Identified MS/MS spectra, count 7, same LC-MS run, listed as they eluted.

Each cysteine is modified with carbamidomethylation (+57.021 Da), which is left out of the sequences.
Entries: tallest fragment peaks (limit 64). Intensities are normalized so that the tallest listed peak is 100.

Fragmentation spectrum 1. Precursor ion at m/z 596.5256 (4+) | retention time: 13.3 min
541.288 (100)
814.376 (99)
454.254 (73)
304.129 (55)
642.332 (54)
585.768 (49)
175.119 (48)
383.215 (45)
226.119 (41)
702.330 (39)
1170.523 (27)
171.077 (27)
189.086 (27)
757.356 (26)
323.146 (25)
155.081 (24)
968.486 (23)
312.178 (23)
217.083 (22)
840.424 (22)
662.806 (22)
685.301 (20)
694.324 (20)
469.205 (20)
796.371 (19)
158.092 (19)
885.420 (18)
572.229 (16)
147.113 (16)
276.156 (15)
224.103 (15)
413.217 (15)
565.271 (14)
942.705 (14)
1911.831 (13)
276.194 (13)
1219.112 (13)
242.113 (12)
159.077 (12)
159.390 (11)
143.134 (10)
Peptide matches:
1. NAHLEHPEQNPGSSAGDTSAAHR 99%
Molecular formula: C96H147N35O37
Ions assigned:
- 175.12: y1
- 312.18: y2
- 383.22: y3
- 454.25: y4
- 541.29: y5
- 642.33: y6
- 757.36: y7
- 814.38: y8
- 885.42: y9
- 323.15: b3
- 565.27: b5
- 702.33: b6
- 1170.52: b10
- 585.77: b10(2+)
- 662.81: b12(2+)
- 796.37: y8-H2O
- 685.30: b6-NH3
- 1911.83: b19-H2O
- 158.09: a2
- 155.08: int(PG)
- 159.08: int(SA)
- 171.08: int(TS-H2O)
- 189.09: int(TS)
- 217.08: int(DT)
- 224.10: int(PGS-H2O)
- 242.11: int(PGS)
- 469.21: int(PEQN)

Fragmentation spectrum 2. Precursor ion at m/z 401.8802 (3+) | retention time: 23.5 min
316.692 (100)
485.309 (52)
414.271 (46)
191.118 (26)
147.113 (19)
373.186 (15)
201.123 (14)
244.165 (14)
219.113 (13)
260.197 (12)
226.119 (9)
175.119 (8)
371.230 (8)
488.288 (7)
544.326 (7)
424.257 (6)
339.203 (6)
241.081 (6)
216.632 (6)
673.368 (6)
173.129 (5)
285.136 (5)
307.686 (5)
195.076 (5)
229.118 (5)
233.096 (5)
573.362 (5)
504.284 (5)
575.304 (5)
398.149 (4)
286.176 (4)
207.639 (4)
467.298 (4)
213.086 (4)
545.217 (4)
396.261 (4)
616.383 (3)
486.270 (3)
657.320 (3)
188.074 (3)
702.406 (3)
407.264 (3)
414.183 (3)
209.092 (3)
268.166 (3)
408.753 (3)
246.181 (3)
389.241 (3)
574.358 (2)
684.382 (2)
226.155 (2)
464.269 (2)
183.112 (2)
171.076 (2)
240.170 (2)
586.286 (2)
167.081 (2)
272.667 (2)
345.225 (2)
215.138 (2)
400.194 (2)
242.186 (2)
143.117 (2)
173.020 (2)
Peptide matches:
1. EEESIKPFPK 90%
Molecular formula: C55H86N12O18
Ions assigned:
- 147.11: y1
- 244.17: y2
- 488.29: y4
- 616.38: y5
- 408.75: y7(2+)
- 226.16: y2-H2O
- 464.27: y8-H2O(2+)
- 241.08: b2-H2O

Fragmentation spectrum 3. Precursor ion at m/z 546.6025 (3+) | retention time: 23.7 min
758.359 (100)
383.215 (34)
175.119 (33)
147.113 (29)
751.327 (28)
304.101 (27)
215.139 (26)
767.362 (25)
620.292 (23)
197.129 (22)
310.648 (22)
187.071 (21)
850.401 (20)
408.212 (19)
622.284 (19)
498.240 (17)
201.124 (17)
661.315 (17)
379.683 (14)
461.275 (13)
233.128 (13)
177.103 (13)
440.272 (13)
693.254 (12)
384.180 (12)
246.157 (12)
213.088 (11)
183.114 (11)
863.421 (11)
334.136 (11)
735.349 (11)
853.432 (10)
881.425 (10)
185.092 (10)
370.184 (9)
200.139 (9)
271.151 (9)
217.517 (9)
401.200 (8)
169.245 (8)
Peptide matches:
1. NRHPDFLPYDHAR 99%
Molecular formula: C73H104N24O20
Ions assigned:
- 175.12: y1
- 246.16: y2
- 383.22: y3
- 498.24: y4
- 661.32: y5
- 758.36: y6
- 379.68: y6(2+)
- 271.15: b2
- 408.21: b3
- 620.29: b5
- 310.65: b5(2+)
- 767.36: b6
- 384.18: b6(2+)
- 853.43: y7-H2O
- 863.42: b7-NH3
- 185.09: int(PD-CO)
- 213.09: int(PD)

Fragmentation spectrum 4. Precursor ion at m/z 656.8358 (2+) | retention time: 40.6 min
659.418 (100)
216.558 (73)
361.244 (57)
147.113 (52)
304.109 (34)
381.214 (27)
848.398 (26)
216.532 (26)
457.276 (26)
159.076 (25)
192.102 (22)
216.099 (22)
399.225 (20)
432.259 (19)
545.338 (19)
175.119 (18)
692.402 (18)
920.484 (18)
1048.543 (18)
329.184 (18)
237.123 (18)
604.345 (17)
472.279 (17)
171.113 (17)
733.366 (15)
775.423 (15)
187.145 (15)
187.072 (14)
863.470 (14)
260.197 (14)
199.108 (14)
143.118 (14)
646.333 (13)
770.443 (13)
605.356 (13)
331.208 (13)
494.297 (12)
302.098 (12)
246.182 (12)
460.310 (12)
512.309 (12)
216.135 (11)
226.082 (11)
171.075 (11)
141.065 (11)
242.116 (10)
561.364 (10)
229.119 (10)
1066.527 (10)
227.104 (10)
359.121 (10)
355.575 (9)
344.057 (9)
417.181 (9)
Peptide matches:
1. YTQNNFITGVR 90%
Molecular formula: C58H89N17O18
Ions assigned:
- 175.12: y1
- 331.21: y3
- 432.26: y4
- 545.34: y5
- 692.40: y6
- 920.48: y8
- 1048.54: y9
- 237.12: a2

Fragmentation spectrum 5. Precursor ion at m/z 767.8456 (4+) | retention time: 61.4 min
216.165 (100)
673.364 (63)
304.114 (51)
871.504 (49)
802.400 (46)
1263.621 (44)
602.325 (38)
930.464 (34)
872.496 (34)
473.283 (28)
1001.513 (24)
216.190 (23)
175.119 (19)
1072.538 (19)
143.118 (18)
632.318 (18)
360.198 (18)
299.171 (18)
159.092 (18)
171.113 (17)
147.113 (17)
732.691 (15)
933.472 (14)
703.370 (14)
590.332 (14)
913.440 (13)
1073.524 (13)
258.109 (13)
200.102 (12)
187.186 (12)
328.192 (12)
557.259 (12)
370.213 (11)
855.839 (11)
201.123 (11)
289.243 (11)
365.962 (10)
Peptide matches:
1. KKQEDADQDMMMAGMASQAAQEAEINAR 90%
Molecular formula: C121H202N38O47S4
Ions assigned:
- 175.12: y1
- 360.20: y3
- 473.28: y4
- 602.33: y5
- 673.36: y6
- 802.40: y7
- 930.46: y8
- 1072.54: y10
- 913.44: y8-NH3
- 299.17: int(INA)

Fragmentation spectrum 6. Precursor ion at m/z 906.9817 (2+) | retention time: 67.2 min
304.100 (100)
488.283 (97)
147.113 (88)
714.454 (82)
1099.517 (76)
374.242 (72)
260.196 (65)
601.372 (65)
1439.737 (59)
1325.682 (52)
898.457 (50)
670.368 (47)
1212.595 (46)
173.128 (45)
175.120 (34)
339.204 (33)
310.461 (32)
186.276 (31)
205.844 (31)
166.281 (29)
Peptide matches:
1. GRNTLQEANDILNNLK 90%
Molecular formula: C75H129N25O27
Ions assigned:
- 147.11: y1
- 260.20: y2
- 374.24: y3
- 488.28: y4
- 601.37: y5
- 714.45: y6
- 670.37: b6
- 1099.52: b10
- 1212.60: b11
- 1325.68: b12
- 1439.74: b13
- 898.46: precursor-NH3(2+)

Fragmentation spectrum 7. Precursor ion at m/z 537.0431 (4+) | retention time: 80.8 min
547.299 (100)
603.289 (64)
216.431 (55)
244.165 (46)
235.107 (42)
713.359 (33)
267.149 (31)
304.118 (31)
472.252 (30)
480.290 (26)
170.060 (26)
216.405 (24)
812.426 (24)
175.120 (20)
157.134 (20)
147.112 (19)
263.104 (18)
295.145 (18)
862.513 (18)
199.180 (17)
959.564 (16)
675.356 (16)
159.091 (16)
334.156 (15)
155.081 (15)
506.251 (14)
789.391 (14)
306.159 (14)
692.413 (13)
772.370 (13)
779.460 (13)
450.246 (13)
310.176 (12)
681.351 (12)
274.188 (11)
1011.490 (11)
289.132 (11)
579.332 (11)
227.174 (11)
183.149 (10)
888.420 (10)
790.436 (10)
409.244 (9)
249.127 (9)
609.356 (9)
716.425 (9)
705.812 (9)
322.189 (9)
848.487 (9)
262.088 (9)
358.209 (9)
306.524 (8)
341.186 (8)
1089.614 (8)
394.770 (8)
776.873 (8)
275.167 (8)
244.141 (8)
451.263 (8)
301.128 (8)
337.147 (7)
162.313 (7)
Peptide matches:
1. THRTDSEIALLEGLTVVYK 90%
Molecular formula: C95H157N25O31
Ions assigned:
- 147.11: y1
- 310.18: y2
- 409.24: y3
- 609.36: y5
- 779.46: y7
- 1011.49: b9
- 506.25: b9(2+)

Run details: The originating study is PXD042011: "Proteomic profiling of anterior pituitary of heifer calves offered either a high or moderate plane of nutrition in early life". Organism of origin: Bos taurus. The study asks how an enhanced plane of nutrition in early life affects the anterior pituitary proteome of heifer calves. Calves were fed a high or moderate plane of nutrition from 3 to 21 weeks of age. Anterior pituitary tissue was then harvested for label-free proteomics. Frozen pituitary tissue was bead-homogenised and the protein extracted, then digested with the PreOmics iST kit. Label-free LC-MS/MS used an M-Class UPLC coupled to a Q Exactive HF-X in random order. Proteins were quantified with MaxQuant. Sample details: material: anterior pituitary; time: 21 weeks of age. Protease for the digest: trypsin. The data were collected using HCD fragmentation.